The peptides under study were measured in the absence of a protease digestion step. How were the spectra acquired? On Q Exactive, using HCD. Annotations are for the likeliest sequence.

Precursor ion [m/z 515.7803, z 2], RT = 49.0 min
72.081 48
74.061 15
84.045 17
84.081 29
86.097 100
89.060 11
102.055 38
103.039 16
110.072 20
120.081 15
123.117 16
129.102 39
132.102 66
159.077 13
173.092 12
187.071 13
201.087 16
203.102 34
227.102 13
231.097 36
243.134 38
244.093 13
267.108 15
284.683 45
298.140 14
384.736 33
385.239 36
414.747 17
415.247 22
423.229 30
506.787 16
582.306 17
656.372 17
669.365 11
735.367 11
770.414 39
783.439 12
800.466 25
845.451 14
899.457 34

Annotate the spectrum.
y1 132.102
y7 800.466
b2 231.097
b6 656.372
b7 770.414
b8 899.457
y2-H2O 243.134
y7-NH3 783.439
a1 74.061
a2 203.102
internal NE 244.093
imm. V 72.081
imm. E-H2O 84.045
imm. L/I 86.097
imm. E 102.055

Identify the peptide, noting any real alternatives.
1) TEVRVANEL [confident]

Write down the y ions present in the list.
y1 and y7.